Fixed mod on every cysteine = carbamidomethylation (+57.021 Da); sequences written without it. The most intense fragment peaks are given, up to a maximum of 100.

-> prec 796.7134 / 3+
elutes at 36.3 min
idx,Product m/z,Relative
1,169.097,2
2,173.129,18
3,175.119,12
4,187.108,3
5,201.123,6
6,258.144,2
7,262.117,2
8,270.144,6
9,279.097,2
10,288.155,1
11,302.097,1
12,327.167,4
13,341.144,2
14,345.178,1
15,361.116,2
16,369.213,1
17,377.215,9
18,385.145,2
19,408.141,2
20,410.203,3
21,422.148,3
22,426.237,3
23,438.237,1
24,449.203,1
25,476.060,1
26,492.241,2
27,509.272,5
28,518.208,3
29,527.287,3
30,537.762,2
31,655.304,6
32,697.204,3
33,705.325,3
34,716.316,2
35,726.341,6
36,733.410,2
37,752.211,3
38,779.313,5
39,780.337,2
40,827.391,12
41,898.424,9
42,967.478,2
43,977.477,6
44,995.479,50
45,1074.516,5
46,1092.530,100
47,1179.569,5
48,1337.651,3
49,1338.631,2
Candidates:
* TVSVSAVYDEGTSPPATAYDTTR, probability 99%
Calculated monoisotopic mass: 2387.1129 Da; Intensity explained: 83%; Cleavages seen: 12 of 22; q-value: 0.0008; Source protein: Collagen alpha-1(XII) chain (Col12a1, Q60847); Location: 1631-1653; Species: Mus musculus; Neutral mass: 2387.118 Da; Order not shown by the fragments: T1-V2, V4-T12
What each peak is: 175.119 [y1] | 377.215 [y3] | 492.241 [y4] | 655.304 [y5] | 726.341 [y6] | 827.391 [y7] | 898.424 [y8] | 995.479 [y9] | 1092.530 [y10] | 1179.569 [y11] | 201.123 [b2] | 288.155 [b3] | 977.477 [y9-H2O] | 1074.516 [y10-H2O] | 537.762 [y10-H2O(2+)] | 270.144 [b3-H2O] | 369.213 [b4-H2O] | 527.287 [b6-H2O] | 173.129 [a2] | 169.097 [int. PA] | 187.108 [int. VS] | 258.144 [int. VSA] | 279.097 [int. YD] | 302.097 [int. DEG] | 345.178 [int. SVSA] | 408.141 [int. YDE] | 438.237 [int. PPATA] | 449.203 [int. AVYD]

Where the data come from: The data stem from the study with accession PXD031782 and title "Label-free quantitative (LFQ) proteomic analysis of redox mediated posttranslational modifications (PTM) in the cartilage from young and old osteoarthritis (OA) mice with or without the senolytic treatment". Taxon: Mus musculus. Recorded for this sample: strain: C57BL/6; material: knee joint cartilage; health: osteoarthritis (anterior cruciate ligament transection). Protease: trypsin. Instrument: Q Exactive HF.